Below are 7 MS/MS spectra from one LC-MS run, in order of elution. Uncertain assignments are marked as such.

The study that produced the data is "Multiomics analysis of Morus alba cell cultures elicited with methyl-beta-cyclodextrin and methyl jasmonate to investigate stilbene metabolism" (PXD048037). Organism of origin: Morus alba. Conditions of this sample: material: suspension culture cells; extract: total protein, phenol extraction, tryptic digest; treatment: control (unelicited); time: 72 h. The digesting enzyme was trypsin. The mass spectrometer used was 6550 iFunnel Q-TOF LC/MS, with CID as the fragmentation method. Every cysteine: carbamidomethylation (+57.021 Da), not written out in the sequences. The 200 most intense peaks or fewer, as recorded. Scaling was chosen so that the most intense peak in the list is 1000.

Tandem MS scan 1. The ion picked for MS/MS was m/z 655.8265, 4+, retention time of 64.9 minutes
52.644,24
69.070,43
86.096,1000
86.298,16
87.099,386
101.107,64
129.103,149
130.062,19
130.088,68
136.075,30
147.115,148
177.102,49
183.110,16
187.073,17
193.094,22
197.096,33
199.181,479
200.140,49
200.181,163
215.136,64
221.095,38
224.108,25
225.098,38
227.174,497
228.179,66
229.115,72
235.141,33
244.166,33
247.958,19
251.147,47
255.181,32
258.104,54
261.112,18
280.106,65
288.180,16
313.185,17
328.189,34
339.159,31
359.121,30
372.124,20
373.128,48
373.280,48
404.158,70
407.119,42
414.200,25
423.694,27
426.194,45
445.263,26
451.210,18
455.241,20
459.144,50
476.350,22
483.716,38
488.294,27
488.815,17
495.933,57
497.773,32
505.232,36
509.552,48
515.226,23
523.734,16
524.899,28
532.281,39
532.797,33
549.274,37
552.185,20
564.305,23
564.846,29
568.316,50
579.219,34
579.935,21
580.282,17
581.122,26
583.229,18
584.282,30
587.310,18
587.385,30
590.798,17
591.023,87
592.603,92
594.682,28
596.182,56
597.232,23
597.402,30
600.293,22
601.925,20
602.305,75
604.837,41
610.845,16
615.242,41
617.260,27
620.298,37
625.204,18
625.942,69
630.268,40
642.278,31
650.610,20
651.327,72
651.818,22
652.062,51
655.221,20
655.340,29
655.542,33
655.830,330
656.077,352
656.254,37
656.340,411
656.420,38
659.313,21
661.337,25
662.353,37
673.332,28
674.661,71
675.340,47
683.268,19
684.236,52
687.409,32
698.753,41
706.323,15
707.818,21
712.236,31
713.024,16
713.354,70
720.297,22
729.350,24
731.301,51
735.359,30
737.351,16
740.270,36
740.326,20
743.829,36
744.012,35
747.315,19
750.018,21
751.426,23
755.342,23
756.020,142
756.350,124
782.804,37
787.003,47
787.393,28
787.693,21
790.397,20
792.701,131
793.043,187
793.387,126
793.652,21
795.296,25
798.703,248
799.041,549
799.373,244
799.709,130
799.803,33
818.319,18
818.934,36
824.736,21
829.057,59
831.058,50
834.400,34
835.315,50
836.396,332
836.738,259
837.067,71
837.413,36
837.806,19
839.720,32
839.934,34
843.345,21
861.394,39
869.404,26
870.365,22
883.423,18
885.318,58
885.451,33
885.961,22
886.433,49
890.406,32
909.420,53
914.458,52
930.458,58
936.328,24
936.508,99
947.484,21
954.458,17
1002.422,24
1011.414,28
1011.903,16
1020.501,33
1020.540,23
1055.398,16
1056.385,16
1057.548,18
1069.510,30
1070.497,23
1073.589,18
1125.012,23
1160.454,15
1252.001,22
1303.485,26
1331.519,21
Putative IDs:
1. LLEQ[+0.9840]DNHDLGYDAAKGEYVDLIK	35%
2. LLEQDN[+0.9840]HDLGYDAAKGEYVDLIK	30%
3. LLEQDNHDLGYDAAKGEYVDLIK picked at isotope +1	10%
Measured neutral mass: 2619.277 Da
Explained peaks for the leading candidate: 147.12 = y1 +K, 373.28 = y3 +LI, 587.39 = y5 +VD, 936.51 = y8 +GEY, 532.80 = y9 2+ +K, 568.32 = y10 2+ +A, 885.45 = y16 2+, 798.70 = y21 3+, 836.40 = y22 3+ +L, 227.17 = b2 +LL, 600.29 = b5 +EQ[+0.9840]D, 426.19 = b7 2+ +NH, 483.72 = b8 2+ +D, 707.82 = b12 2+, 750.02 = b20 3+, 787.69 = b21 3+ +L, 129.10 = y1-H2O, 130.09 = y1-NH3, 818.93 = y15-H2O 2+, 199.18 = a2, 651.33 = prec-H2O 4+, 200.14 = AK internal, 359.12 = Q[+0.9840]DN internal, 86.10 = imm(L/I), 101.11 = imm(K), 136.08 = imm(Y), 228.18 = b2 M+1, 799.04 = y21 3+ M+1, 799.37 = y21 3+ M+2, 799.71 = y21 3+ M+3, 836.74 = y22 3+ M+1, 837.07 = y22 3+ M+2

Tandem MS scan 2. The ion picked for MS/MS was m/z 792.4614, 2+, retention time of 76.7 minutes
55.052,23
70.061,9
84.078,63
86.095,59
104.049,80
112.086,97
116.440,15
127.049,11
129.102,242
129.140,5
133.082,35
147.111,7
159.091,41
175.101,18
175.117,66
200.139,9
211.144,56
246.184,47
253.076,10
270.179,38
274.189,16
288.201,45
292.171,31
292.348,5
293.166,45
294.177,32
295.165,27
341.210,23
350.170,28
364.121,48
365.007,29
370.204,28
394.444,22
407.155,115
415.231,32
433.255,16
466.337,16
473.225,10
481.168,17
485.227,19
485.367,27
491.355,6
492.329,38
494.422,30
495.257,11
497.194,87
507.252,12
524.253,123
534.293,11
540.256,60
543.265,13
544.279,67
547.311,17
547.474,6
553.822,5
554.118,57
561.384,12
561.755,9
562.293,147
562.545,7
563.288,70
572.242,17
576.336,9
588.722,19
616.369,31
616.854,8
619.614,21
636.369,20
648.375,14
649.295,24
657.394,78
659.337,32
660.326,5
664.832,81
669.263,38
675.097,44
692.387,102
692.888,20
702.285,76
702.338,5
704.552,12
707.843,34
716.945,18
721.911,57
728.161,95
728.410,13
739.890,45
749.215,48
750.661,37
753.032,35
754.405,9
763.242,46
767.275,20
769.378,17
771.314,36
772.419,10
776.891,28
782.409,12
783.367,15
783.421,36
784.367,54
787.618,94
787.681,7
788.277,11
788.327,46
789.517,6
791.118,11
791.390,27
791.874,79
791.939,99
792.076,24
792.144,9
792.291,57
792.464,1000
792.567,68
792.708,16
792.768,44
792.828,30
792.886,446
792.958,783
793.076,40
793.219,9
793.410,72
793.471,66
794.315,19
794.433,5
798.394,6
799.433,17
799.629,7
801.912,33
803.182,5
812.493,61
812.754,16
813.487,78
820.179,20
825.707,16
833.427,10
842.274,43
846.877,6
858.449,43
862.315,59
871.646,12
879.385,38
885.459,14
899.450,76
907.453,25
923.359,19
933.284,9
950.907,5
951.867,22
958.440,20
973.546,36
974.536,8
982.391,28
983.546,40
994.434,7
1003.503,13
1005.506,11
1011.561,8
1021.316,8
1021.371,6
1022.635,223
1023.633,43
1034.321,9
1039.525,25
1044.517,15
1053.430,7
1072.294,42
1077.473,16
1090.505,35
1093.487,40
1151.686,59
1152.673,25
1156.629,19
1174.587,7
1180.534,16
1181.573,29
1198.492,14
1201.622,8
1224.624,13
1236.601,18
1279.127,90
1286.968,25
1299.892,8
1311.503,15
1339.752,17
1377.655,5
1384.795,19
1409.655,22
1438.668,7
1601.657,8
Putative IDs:
1. [+27.9949]-LYKEPIPVTQLVR	80%
Measured neutral mass: 1582.908 Da
Explained peaks: 175.12 = y1 +R, 274.19 = y2 +V, 616.37 = y5 +TQL, 812.49 = y7 +PV, 1022.64 = y9 +PI, 1151.69 = y10 +E, 576.34 = y10 2+, 721.91 = y12 2+ +YK, 562.29 = b4, 659.34 = b5 +P, 772.42 = b6 +I, 415.23 = b3-H2O, 544.28 = b4-H2O, 754.41 = b6-H2O, 534.29 = a4, 86.10 = imm(L/I), 112.09 = imm(R-NH3), 1023.63 = y9 M+1

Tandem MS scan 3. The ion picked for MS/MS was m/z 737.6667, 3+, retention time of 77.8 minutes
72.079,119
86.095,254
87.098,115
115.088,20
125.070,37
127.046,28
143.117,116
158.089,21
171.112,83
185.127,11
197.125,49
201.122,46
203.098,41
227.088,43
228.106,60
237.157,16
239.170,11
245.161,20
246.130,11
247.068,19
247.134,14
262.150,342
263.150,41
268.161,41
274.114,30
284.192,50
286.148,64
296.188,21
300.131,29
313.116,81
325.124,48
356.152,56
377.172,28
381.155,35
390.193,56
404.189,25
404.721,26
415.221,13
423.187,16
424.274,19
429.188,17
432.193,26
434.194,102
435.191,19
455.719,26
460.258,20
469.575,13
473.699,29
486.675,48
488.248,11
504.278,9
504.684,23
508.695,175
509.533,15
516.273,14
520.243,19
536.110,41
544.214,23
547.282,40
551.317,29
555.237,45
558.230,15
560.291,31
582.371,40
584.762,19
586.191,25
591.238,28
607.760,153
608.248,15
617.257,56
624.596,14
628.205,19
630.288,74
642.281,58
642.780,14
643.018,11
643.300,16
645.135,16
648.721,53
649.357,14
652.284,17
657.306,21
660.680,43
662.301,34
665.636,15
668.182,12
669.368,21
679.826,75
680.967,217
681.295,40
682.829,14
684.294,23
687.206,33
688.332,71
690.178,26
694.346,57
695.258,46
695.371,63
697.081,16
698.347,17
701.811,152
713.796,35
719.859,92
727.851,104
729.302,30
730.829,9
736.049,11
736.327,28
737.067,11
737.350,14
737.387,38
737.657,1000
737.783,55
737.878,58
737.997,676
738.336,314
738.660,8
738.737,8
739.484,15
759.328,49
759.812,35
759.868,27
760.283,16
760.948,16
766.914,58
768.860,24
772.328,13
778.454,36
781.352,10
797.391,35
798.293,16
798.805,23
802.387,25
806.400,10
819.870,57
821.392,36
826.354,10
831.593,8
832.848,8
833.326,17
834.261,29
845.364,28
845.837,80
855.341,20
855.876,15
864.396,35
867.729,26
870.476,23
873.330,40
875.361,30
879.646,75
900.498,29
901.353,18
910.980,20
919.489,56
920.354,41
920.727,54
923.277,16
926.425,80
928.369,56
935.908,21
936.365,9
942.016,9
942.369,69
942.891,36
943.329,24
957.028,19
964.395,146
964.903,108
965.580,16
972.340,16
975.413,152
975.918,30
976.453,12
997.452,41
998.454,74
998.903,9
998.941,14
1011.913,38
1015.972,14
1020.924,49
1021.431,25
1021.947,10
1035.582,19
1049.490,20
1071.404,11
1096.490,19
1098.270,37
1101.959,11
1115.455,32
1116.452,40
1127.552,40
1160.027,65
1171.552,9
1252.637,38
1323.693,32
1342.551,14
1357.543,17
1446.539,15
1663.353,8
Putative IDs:
1. GILGYTEEDVVSTDFIGDSR with a potassium ion in place of a proton (+37.956 Da) (unlocalised)	90%
Measured neutral mass: 2209.978 Da
Explained peaks: 262.15 = y2 +SR, 377.17 = y3 +D, 434.19 = y4 +G, 547.28 = y5 +I, 694.35 = y6 +F, 455.72 = y8 2+ +TD, 997.45 = y9 +S, 964.40 = y17 2+, 1020.92 = y18 2+ +L, 171.11 = b2 +GI, 284.19 = b3 +L, 504.28 = b5 +GY, 772.33 = b7 +TE[+37.9559], 901.35 = b8 +E, 1115.46 = b10 +DV, 158.09 = y1-NH3, 845.36 = y15-H2O 2+, 845.84 = y15-NH3 2+, 1011.91 = y18-H2O 2+, 143.12 = a2, 737.66 = prec 3+, 72.08 = imm(V), 86.10 = imm(L/I), 738.00 = prec 3+ M+1, 738.34 = prec 3+ M+2, 964.90 = y17 2+ M+1, 1021.43 = y18 2+ M+1, 1116.45 = b10 M+1

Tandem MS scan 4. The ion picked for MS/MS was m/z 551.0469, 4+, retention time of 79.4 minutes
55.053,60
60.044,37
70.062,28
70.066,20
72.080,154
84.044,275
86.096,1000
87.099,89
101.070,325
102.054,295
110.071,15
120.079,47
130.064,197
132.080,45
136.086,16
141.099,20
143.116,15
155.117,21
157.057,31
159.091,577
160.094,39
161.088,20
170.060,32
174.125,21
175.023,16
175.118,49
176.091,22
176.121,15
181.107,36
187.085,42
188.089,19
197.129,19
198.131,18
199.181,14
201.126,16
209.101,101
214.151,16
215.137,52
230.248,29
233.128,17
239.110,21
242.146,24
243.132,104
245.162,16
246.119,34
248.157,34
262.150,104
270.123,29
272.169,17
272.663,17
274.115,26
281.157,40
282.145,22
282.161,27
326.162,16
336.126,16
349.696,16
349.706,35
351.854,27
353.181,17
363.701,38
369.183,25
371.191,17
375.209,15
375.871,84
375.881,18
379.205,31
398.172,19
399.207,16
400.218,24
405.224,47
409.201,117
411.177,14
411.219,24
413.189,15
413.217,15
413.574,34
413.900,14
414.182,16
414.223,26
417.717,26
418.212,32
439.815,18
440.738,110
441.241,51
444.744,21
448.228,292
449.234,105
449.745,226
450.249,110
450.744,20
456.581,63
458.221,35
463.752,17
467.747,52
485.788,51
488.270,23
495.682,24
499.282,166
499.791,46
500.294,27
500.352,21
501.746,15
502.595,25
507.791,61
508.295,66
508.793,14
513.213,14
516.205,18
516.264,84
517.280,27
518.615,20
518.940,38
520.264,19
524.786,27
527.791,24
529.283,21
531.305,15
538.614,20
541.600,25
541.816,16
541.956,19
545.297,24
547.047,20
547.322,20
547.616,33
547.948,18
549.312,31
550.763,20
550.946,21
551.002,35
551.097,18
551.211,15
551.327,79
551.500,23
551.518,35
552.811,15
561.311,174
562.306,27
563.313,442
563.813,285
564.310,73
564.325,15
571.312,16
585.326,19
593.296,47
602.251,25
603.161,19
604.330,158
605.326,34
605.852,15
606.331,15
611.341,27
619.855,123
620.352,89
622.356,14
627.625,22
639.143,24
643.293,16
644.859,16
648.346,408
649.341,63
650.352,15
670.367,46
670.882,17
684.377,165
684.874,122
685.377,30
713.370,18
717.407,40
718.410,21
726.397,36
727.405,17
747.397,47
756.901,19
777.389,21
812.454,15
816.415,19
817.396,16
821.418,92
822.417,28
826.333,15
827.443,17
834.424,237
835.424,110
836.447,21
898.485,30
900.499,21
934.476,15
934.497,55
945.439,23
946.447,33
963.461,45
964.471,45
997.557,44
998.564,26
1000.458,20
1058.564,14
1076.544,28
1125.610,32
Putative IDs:
1. AHAVHPITAVQLEWSLW[+15.9949]AR	60%
Measured neutral mass: 2200.158 Da
Explained peaks: 175.12 = y1 +R, 448.23 = y3 +W[+15.9949]A, 561.31 = y4 +L, 281.16 = y4 2+, 648.35 = y5 +S, 834.42 = y6 +W, 417.72 = y6 2+, 963.46 = y7 +E, 1076.54 = y8 +L, 209.10 = b2 +AH, 379.21 = b4 +AV, 516.26 = b5 +H, 726.40 = b7 +PI, 363.70 = b7 2+, 827.44 = b8 +T, 414.22 = b8 2+, 898.49 = b9 +A, 449.75 = b9 2+, 997.56 = b10 +V, 499.28 = b10 2+, 1125.61 = b11 +Q, 563.31 = b11 2+, 375.87 = b11 3+, 619.86 = b12 2+ +L, 413.57 = b12 3+, 684.38 = b13 2+ +E, 456.58 = b13 3+, 518.62 = b14 3+ +W, 547.62 = b15 3+ +S, 816.42 = y6-H2O, 817.40 = y6-NH3, 409.20 = y6-NH3 2+, 945.44 = y7-H2O, 946.45 = y7-NH3, 405.22 = b8-H2O 2+, 440.74 = b9-H2O 2+, 611.34 = b12-NH3 2+, 181.11 = a2, 488.27 = a5, 197.13 = IT-H2O internal, 215.14 = IT internal, 242.15 = QL internal, 243.13 = LE internal, 274.12 = WS internal, 353.18 = QLE-H2O internal, 371.19 = QLE internal, 400.22 = TAVQ internal, 60.04 = imm(S), 70.06 = imm(P), 72.08 = imm(V), 84.04 = imm(E-H2O), 86.10 = imm(L/I), 101.07 = imm(Q), 102.05 = imm(E), 110.07 = imm(H), 159.09 = imm(W), 87.10 = imm(L/I) M+1, 160.09 = imm(W) M+1, 176.12 = y1 M+1, 441.24 = b9-H2O 2+ M+1, 449.23 = y3 M+1, 450.25 = b9 2+ M+1, 547.95 = b15 3+ M+1, 563.81 = b11 2+ M+1, 564.31 = b11 2+ M+2, 620.35 = b12 2+ M+1, 684.87 = b13 2+ M+1, 685.38 = b13 2+ M+2, 727.41 = b7 M+1, 835.42 = y6 M+1, 964.47 = y7 M+1, 998.56 = b10 M+1

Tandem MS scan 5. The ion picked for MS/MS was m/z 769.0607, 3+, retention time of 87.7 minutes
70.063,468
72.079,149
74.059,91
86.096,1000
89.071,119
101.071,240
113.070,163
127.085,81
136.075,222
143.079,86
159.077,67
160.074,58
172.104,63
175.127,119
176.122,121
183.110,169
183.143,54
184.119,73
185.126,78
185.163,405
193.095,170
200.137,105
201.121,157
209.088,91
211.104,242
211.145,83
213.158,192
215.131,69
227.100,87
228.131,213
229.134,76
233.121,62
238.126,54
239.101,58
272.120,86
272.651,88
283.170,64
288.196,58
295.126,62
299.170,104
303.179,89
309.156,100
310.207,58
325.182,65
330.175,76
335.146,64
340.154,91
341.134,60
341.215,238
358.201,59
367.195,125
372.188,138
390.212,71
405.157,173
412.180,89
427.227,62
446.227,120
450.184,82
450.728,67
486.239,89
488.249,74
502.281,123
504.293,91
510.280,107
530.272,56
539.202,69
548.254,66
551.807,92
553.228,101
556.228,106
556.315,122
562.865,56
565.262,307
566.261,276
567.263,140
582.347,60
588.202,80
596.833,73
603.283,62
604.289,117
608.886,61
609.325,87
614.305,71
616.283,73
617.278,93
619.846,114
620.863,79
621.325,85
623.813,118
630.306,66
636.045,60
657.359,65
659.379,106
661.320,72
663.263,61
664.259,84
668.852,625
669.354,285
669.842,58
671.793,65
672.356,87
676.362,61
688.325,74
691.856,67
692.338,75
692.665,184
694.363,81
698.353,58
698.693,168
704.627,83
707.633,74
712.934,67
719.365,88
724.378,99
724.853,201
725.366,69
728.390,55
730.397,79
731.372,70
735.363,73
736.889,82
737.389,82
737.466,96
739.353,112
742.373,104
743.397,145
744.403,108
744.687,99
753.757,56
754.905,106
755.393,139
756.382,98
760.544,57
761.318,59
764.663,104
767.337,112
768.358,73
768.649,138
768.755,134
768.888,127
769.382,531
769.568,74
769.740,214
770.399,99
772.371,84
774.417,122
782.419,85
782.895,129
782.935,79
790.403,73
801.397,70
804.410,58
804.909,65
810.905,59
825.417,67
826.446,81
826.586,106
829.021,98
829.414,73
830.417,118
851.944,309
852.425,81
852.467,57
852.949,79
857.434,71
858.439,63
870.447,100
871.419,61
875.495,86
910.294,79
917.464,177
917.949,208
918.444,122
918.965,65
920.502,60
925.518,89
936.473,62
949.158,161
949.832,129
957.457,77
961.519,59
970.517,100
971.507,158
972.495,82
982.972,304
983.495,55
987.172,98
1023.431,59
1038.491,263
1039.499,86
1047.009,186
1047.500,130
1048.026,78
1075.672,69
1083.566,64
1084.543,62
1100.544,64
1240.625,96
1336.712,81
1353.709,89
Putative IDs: unidentified
Measured neutral mass: 2304.160 Da

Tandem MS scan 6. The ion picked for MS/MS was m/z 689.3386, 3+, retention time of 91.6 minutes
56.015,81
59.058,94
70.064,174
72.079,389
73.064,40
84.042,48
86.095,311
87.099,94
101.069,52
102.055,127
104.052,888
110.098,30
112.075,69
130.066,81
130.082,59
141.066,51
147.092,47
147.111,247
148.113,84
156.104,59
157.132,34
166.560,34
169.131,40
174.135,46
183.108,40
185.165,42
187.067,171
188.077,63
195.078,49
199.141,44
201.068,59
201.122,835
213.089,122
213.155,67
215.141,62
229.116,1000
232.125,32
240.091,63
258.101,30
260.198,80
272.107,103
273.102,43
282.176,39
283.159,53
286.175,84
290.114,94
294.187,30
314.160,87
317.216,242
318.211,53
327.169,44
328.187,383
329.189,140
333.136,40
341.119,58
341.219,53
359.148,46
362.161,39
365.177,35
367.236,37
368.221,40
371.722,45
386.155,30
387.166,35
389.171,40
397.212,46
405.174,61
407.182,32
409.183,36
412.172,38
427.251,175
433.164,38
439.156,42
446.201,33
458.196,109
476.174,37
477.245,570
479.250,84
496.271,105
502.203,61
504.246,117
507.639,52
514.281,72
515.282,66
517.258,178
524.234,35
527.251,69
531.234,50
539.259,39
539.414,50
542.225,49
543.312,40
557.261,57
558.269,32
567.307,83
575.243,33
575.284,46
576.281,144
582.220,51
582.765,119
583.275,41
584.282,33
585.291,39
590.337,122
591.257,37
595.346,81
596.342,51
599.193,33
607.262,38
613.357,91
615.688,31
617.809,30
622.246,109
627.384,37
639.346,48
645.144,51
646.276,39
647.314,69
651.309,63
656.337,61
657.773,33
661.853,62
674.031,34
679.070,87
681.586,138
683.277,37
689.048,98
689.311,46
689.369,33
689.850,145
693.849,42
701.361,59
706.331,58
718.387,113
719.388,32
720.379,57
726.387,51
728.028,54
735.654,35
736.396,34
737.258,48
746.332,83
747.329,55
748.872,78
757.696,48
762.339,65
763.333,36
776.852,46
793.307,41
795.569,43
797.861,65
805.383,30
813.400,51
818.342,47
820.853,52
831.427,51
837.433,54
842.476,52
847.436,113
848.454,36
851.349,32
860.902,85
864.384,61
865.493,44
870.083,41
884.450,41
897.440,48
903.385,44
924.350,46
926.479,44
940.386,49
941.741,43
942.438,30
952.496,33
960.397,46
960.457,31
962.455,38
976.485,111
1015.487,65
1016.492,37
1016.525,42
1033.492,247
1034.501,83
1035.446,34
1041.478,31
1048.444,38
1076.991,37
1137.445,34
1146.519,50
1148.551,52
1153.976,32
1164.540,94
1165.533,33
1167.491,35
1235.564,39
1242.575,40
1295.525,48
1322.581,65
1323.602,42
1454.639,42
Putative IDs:
1. DLVVSVMSAMGEEQICGLK	75%
Measured neutral mass: 2064.994 Da
Explained peaks: 147.11 = y1 +K, 260.20 = y2 +L, 317.22 = y3 +G, 477.25 = y4 +C, 590.34 = y5 +I, 718.39 = y6 +Q, 847.44 = y7 +E, 976.49 = y8 +E, 517.26 = y9 2+ +G, 1164.54 = y10 +M, 582.77 = y10 2+, 1235.56 = y11 +A, 1322.58 = y12 +S, 776.85 = y14 2+ +VM, 229.12 = b2 +DL, 328.19 = b3 +V, 427.25 = b4 +V, 514.28 = b5 +S, 613.36 = b6 +V, 831.43 = b8 +MS, 1033.49 = b10 +AM, 701.36 = y6-NH3, 1146.52 = y10-H2O, 860.90 = y16-H2O 2+, 496.27 = b5-H2O, 595.35 = b6-H2O, 726.39 = b7-H2O, 813.40 = b8-H2O, 884.45 = b9-H2O, 1015.49 = b10-H2O, 201.12 = a2, 199.14 = VV internal, 272.11 = MSA-H2O internal, 286.18 = VVS internal, 290.11 = MSA internal, 72.08 = imm(V), 86.10 = imm(L/I), 102.06 = imm(E), 104.05 = imm(M), 329.19 = b3 M+1, 719.39 = y6 M+1, 1016.49 = b10-H2O M+1, 1034.50 = b10 M+1

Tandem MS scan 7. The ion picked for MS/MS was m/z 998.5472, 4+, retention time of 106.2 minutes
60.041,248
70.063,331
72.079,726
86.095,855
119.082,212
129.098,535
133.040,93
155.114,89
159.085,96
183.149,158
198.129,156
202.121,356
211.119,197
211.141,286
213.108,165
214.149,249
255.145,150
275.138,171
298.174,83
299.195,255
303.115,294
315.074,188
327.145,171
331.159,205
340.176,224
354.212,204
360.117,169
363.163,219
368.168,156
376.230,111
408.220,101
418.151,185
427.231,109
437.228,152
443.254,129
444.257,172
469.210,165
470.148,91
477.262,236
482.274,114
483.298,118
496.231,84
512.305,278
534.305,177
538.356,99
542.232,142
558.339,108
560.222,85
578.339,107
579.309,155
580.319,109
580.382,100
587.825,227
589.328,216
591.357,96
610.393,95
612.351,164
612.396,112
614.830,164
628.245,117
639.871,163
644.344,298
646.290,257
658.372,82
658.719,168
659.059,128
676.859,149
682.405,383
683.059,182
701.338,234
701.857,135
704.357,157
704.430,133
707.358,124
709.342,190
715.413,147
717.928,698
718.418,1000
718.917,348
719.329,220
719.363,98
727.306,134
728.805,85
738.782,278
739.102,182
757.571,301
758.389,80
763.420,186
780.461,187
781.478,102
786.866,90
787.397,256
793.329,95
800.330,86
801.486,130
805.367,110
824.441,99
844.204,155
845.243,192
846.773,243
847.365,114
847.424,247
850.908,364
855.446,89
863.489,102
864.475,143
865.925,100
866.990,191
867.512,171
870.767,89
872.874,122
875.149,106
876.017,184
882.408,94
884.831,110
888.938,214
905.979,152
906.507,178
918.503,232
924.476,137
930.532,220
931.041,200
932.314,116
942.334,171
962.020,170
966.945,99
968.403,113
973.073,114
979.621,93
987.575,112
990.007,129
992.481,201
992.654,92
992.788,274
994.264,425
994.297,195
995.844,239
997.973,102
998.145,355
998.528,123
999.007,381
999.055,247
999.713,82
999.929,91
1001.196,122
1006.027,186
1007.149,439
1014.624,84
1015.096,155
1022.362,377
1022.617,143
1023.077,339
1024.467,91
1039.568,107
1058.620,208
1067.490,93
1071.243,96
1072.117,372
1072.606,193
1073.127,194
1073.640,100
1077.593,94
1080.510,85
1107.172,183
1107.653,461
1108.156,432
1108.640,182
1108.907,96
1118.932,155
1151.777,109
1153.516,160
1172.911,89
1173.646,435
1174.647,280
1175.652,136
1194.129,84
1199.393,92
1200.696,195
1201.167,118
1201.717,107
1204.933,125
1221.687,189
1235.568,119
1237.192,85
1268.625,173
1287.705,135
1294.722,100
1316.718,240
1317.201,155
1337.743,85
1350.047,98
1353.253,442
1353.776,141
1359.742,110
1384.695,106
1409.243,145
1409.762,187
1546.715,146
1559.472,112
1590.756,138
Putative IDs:
1. KVNGLKPIADELGVPLSQLAVAWCAANPNVSSVITGATK picked at isotope +2	50%
2. KVNGLKPIADELGVPLSQLAVAWCAAN[+0.9840]PNVSSVITGATK picked at isotope +1	5%
The extra dalton could be deamidation or an isotope peak.
Measured neutral mass: 3990.160 Da (M+2 peak)
Explained peaks for the leading candidate: 477.26 = y5, 863.49 = y9, 1173.65 = y12 +PNV, 1287.71 = y13 +N, 644.34 = y13 2+, 639.87 = b12 2+, 717.93 = b14 2+ +GV, 930.53 = b18 2+, 658.37 = b19 3+ +L, 1072.12 = b21 2+ +AV, 1107.65 = b22 2+ +A, 1200.70 = b23 2+ +W, 211.14 = b2-NH3, 298.17 = PLS internal, 331.16 = TGAT internal, 418.15 = AWC internal, 70.06 = imm(P), 72.08 = imm(V), 86.10 = imm(L/I), 931.04 = b18 2+ M+1, 1108.16 = b22 2+ M+1, 1174.65 = y12 M+1, 1175.65 = y12 M+2